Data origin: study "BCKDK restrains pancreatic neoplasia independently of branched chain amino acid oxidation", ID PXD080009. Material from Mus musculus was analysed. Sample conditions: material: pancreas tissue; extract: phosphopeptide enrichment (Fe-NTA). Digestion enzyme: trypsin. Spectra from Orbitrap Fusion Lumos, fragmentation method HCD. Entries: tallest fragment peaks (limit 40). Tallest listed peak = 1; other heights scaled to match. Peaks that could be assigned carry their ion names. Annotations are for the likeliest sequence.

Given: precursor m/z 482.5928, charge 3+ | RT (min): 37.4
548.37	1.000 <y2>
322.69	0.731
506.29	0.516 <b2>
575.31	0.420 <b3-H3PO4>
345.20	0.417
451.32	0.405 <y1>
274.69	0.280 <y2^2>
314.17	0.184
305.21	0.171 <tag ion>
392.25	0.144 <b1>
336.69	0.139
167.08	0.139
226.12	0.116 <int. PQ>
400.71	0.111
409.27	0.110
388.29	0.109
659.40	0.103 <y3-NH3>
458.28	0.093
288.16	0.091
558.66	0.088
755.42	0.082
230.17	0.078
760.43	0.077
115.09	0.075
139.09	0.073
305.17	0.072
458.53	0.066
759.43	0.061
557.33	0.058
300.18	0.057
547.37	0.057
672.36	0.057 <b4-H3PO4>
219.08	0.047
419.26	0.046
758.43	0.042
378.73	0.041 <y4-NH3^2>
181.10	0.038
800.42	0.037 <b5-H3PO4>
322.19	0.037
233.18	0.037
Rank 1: (tmtpro)-SNS(ph)PQPK(tmtpro) 0.99
Theoretical neutral mass: 1444.7572 Da | Explained intensity: 51% | Backbone bonds with an ion: 4 of 6 | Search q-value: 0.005 | Protein match: Serine/arginine repetitive matrix protein 2 (Srrm2, Q8BTI8) | Species: Mus musculus